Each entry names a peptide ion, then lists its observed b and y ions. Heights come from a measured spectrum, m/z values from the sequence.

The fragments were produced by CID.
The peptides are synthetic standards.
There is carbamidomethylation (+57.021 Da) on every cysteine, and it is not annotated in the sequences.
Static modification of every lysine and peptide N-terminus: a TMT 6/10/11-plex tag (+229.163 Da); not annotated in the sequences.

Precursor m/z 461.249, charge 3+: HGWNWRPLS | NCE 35
184.118 (rel. 6.3) "b1(2+)";
212.629 (rel. 3.2) "b2(2+)";
305.669 (rel. 93.7) "b3(2+)";
316.187 (rel. 14.7) "y3";
329.687 (rel. 6.3) "y5(2+)";
362.690 (rel. 76.8) "b4(2+)";
367.229 (rel. 42.1) "b1";
386.709 (rel. 11.6) "y6(2+)";
424.251 (rel. 33.7) "b2";
472.288 (rel. 48.4) "y4";
479.748 (rel. 4.2) "y7(2+)";
508.259 (rel. 10.5) "y8(2+)";
533.780 (rel. 49.5) "b6(2+)";
582.307 (rel. 6.3) "b7(2+)";
610.330 (rel. 28.4) "b3";
638.849 (rel. 100.0) "b8(2+)";
658.367 (rel. 88.4) "y5";
724.373 (rel. 17.9) "b4";
772.410 (rel. 83.1) "y6";
910.452 (rel. 1.1) "b5"

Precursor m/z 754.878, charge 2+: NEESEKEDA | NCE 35
344.213 (rel. 3.0) "b1";
473.256 (rel. 7.0) "b2";
588.319 (rel. 3.0) "b6(2+)";
602.298 (rel. 8.0) "b3";
652.840 (rel. 10.0) "b7(2+)";
689.330 (rel. 2.0) "b4";
691.382 (rel. 5.0) "y4";
710.354 (rel. 100.0) "b8(2+)";
818.373 (rel. 6.0) "b5";
820.425 (rel. 1.0) "y5";
907.457 (rel. 7.0) "y6";
1036.500 (rel. 6.0) "y7";
1165.542 (rel. 3.0) "y8"

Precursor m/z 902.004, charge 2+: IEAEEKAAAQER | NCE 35
304.162 (rel. 6.3) "y2";
343.254 (rel. 27.0) "b1";
432.220 (rel. 9.5) "y3";
472.297 (rel. 68.3) "b2";
501.798 (rel. 22.2) "y7(2+)";
503.257 (rel. 28.6) "y4";
543.334 (rel. 22.2) "b3";
566.320 (rel. 31.7) "y8(2+)";
574.294 (rel. 28.6) "y5";
579.842 (rel. 12.7) "b6(2+)";
615.361 (rel. 14.3) "b7(2+)";
630.841 (rel. 4.8) "y9(2+)";
645.331 (rel. 44.4) "y6";
650.879 (rel. 46.0) "b8(2+)";
666.359 (rel. 96.8) "y10(2+)";
672.377 (rel. 76.2) "b4";
686.398 (rel. 22.2) "b9(2+)";
730.881 (rel. 33.3) "y11(2+)";
750.427 (rel. 58.7) "b10(2+)";
801.419 (rel. 98.4) "b5";
814.948 (rel. 100.0) "b11(2+)";
1002.589 (rel. 88.9) "y7";
1131.632 (rel. 69.8) "y8";
1158.677 (rel. 46.0) "b6";
1229.714 (rel. 28.6) "b7";
1260.675 (rel. 34.9) "y9";
1300.751 (rel. 36.5) "b8";
1331.712 (rel. 76.2) "y10";
1371.788 (rel. 25.4) "b9";
1460.754 (rel. 57.1) "y11";
1499.847 (rel. 12.7) "b10";
1628.890 (rel. 79.3) "b11"

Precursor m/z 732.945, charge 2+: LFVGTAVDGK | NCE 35
343.254 (rel. 25.0) "b1";
376.276 (rel. 9.0) "y1";
433.297 (rel. 100.0) "y2";
490.323 (rel. 39.0) "b2";
548.324 (rel. 15.0) "y3";
561.821 (rel. 7.0) "y9(2+)";
589.391 (rel. 34.0) "b3";
646.413 (rel. 13.0) "b4";
647.393 (rel. 16.0) "y4";
718.430 (rel. 15.0) "y5";
747.460 (rel. 12.0) "b5";
818.497 (rel. 15.0) "b6";
819.477 (rel. 12.0) "y6";
876.499 (rel. 44.0) "y7";
917.566 (rel. 12.0) "b7";
975.567 (rel. 25.0) "y8";
1032.593 (rel. 77.0) "b8";
1089.614 (rel. 5.0) "b9";
1122.636 (rel. 34.0) "y9"

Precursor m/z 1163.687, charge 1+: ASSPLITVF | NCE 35
388.239 (rel. 6.0) "b2";
475.271 (rel. 23.0) "b3";
572.324 (rel. 2.0) "b4";
685.408 (rel. 62.0) "b5";
689.423 (rel. 3.0) "y6";
798.492 (rel. 100.0) "b6";
863.487 (rel. 1.0) "y8";
899.540 (rel. 76.0) "b7";
998.608 (rel. 83.0) "b8"

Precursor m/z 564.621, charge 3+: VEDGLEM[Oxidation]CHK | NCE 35
257.171 (rel. 37.5) "y2(2+)";
337.186 (rel. 12.5) "y3(2+)";
376.276 (rel. 75.0) "y1";
410.704 (rel. 37.5) "y4(2+)";
475.225 (rel. 25.0) "y5(2+)";
513.335 (rel. 100.0) "y2";
573.308 (rel. 75.0) "b3";
630.330 (rel. 25.0) "b4";
658.794 (rel. 25.0) "b9(2+)";
673.365 (rel. 37.5) "y3";
743.414 (rel. 50.0) "b5";
872.456 (rel. 62.5) "b6"

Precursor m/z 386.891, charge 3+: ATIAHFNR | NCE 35
175.119 (rel. 4.0) "y1";
287.148 (rel. 81.0) "y4(2+)";
289.162 (rel. 12.0) "y2";
301.207 (rel. 2.0) "b1";
322.667 (rel. 17.0) "y5(2+)";
362.221 (rel. 30.0) "b5(2+)";
402.255 (rel. 17.0) "b2";
429.733 (rel. 2.0) "y7(2+)";
436.230 (rel. 100.0) "y3";
492.777 (rel. 4.0) "b7(2+)";
515.339 (rel. 37.0) "b3";
573.289 (rel. 32.0) "y4";
586.376 (rel. 78.0) "b4";
644.326 (rel. 7.0) "y5";
723.435 (rel. 1.0) "b5"

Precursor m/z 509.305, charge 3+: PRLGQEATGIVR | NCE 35
175.119 (rel. 32.7) "y1";
222.650 (rel. 3.6) "y4(2+)";
242.166 (rel. 5.5) "b2(2+)";
273.174 (rel. 9.1) "y5(2+)";
274.187 (rel. 5.5) "y2";
298.708 (rel. 3.6) "b3(2+)";
327.223 (rel. 3.6) "b1";
387.271 (rel. 7.3) "y3";
391.248 (rel. 10.9) "b5(2+)";
444.293 (rel. 30.9) "y4";
455.769 (rel. 45.5) "b6(2+)";
465.754 (rel. 14.6) "y9(2+)";
483.324 (rel. 29.1) "b2";
491.288 (rel. 36.4) "b7(2+)";
541.811 (rel. 16.4) "b8(2+)";
545.341 (rel. 32.7) "y5";
570.322 (rel. 100.0) "b9(2+)";
600.346 (rel. 32.7) "y11(2+)";
616.378 (rel. 38.2) "y6";
626.864 (rel. 87.3) "b10(2+)";
653.430 (rel. 3.6) "b4";
676.398 (rel. 81.8) "b11(2+)";
745.420 (rel. 16.4) "y7";
873.479 (rel. 1.8) "y8";
930.500 (rel. 3.6) "y9";
1043.584 (rel. 1.8) "y10";
1139.637 (rel. 7.3) "b9";
1252.721 (rel. 3.6) "b10"

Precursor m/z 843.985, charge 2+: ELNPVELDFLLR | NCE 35
359.213 (rel. 21.0) "b1";
401.287 (rel. 3.0) "y3";
472.297 (rel. 18.0) "b2";
548.355 (rel. 100.0) "y4";
551.319 (rel. 1.0) "y9(2+)";
586.340 (rel. 59.0) "b3";
663.382 (rel. 7.0) "y5";
664.882 (rel. 2.0) "y11(2+)";
683.393 (rel. 5.0) "b4";
776.466 (rel. 24.0) "y6";
782.461 (rel. 16.0) "b5";
905.509 (rel. 8.0) "y7";
911.504 (rel. 26.0) "b6";
1004.578 (rel. 4.0) "y8";
1024.588 (rel. 9.0) "b7";
1101.630 (rel. 57.0) "y9";
1139.615 (rel. 82.0) "b8";
1215.673 (rel. 30.0) "y10";
1286.683 (rel. 7.0) "b9";
1328.757 (rel. 22.0) "y11";
1399.767 (rel. 10.0) "b10";
1512.851 (rel. 8.0) "b11"

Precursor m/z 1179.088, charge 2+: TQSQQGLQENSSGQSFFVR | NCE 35
331.218 (rel. 5.0) "b1";
421.256 (rel. 8.0) "y3";
459.276 (rel. 19.0) "b2";
507.754 (rel. 2.0) "y9(2+)";
546.308 (rel. 19.0) "b3";
564.775 (rel. 3.0) "y10(2+)";
568.324 (rel. 15.0) "y4";
629.297 (rel. 3.0) "y11(2+)";
655.356 (rel. 26.0) "y5";
674.367 (rel. 51.0) "b4";
749.868 (rel. 2.0) "y13(2+)";
783.415 (rel. 10.0) "y6";
802.426 (rel. 84.0) "b5";
840.436 (rel. 47.0) "y7";
842.408 (rel. 6.0) "y15(2+)";
859.447 (rel. 65.0) "b6";
906.437 (rel. 7.0) "y16(2+)";
927.468 (rel. 47.0) "y8";
949.953 (rel. 3.0) "y17(2+)";
972.531 (rel. 100.0) "b7";
1014.500 (rel. 48.0) "y9";
1100.590 (rel. 80.0) "b8";
1128.543 (rel. 100.0) "y10";
1229.632 (rel. 60.0) "b9";
1257.586 (rel. 65.0) "y11";
1343.675 (rel. 39.0) "b10";
1385.644 (rel. 55.0) "y12";
1430.707 (rel. 19.0) "b11";
1498.729 (rel. 25.0) "y13";
1517.739 (rel. 16.0) "b12";
1555.750 (rel. 80.0) "y14";
1574.761 (rel. 11.0) "b13";
1683.808 (rel. 23.0) "y15";
1702.819 (rel. 17.0) "b14";
1789.851 (rel. 7.0) "b15";
1811.867 (rel. 14.0) "y16";
1898.899 (rel. 35.0) "y17";
1936.920 (rel. 6.0) "b16"

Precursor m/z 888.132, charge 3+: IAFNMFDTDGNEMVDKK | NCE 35
343.254 (rel. 19.6) "b1";
367.270 (rel. 100.0) "y2(2+)";
376.276 (rel. 19.6) "y1";
414.291 (rel. 15.7) "b2";
424.784 (rel. 5.9) "y3(2+)";
474.318 (rel. 5.9) "y4(2+)";
539.838 (rel. 23.5) "y5(2+)";
561.360 (rel. 13.7) "b3";
604.360 (rel. 2.0) "y6(2+)";
661.381 (rel. 5.9) "y7(2+)";
675.403 (rel. 19.6) "b4";
733.534 (rel. 29.4) "y2";
747.405 (rel. 7.8) "y9(2+)";
806.443 (rel. 21.6) "b5";
848.561 (rel. 25.5) "y3";
855.443 (rel. 29.4) "y11(2+)";
928.977 (rel. 17.7) "y12(2+)";
947.629 (rel. 15.7) "y4";
953.512 (rel. 15.7) "b6";
994.497 (rel. 13.7) "y13(2+)";
1051.519 (rel. 21.6) "y14(2+)";
1068.539 (rel. 58.8) "b7";
1078.669 (rel. 11.8) "y5";
1125.053 (rel. 17.7) "y15(2+)";
1144.061 (rel. 9.8) "b16(2+)";
1160.571 (rel. 27.4) "y16(2+)";
1169.586 (rel. 5.9) "b8";
1207.712 (rel. 5.9) "y6";
1284.613 (rel. 62.7) "b9";
1341.635 (rel. 2.0) "b10";
1378.776 (rel. 9.8) "y8";
1455.678 (rel. 3.9) "b11";
1584.720 (rel. 7.8) "b12";
1594.851 (rel. 2.0) "y10";
1709.878 (rel. 2.0) "y11";
1715.761 (rel. 2.0) "b13";
1814.829 (rel. 3.9) "b14";
1929.856 (rel. 31.4) "b15"

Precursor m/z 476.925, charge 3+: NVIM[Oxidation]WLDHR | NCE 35
156.593 (rel. 9.1) "y2(2+)";
175.119 (rel. 9.1) "y1";
270.648 (rel. 9.1) "y4(2+)";
312.178 (rel. 72.7) "y2";
344.213 (rel. 4.5) "b1";
363.688 (rel. 27.3) "y5(2+)";
427.205 (rel. 81.8) "y3";
437.205 (rel. 68.2) "y6(2+)";
443.282 (rel. 100.0) "b2";
493.747 (rel. 4.5) "y7(2+)";
540.289 (rel. 54.5) "y4";
556.366 (rel. 95.5) "b3";
627.829 (rel. 13.6) "b8(2+)";
703.401 (rel. 72.7) "b4";
726.368 (rel. 81.8) "y5";
873.404 (rel. 31.8) "y6";
889.480 (rel. 18.2) "b5"

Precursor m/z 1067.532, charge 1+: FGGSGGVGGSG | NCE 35
376.183 (rel. 1.0) "y5";
377.239 (rel. 16.0) "b1";
433.204 (rel. 1.0) "y6";
434.260 (rel. 12.0) "b2";
490.226 (rel. 2.0) "y7";
491.282 (rel. 15.0) "b3";
577.258 (rel. 1.0) "y8";
578.314 (rel. 27.0) "b4";
634.279 (rel. 1.0) "y9";
635.335 (rel. 29.0) "b5";
691.301 (rel. 8.0) "y10";
692.357 (rel. 96.0) "b6";
791.425 (rel. 100.0) "b7";
848.446 (rel. 58.0) "b8";
905.468 (rel. 53.0) "b9";
992.500 (rel. 57.0) "b10"

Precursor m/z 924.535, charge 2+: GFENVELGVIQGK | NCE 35
287.192 (rel. 5.0) "b1";
376.276 (rel. 21.0) "y1";
433.297 (rel. 46.0) "y2";
434.260 (rel. 22.0) "b2";
561.356 (rel. 51.0) "y3";
563.303 (rel. 39.0) "b3";
586.366 (rel. 4.0) "y9(2+)";
643.388 (rel. 2.0) "y10(2+)";
674.440 (rel. 74.0) "y4";
677.346 (rel. 66.0) "b4";
773.508 (rel. 18.0) "y5";
776.414 (rel. 50.0) "b5";
830.530 (rel. 96.0) "y6";
905.457 (rel. 100.0) "b6";
943.614 (rel. 63.0) "y7";
1018.541 (rel. 66.0) "b7";
1072.656 (rel. 64.0) "y8";
1075.562 (rel. 48.0) "b8";
1171.725 (rel. 19.0) "y9";
1174.631 (rel. 66.0) "b9";
1285.768 (rel. 33.0) "y10";
1287.715 (rel. 43.0) "b10";
1414.810 (rel. 14.0) "y11";
1415.773 (rel. 29.0) "b11";
1472.795 (rel. 6.0) "b12";
1561.879 (rel. 4.0) "y12"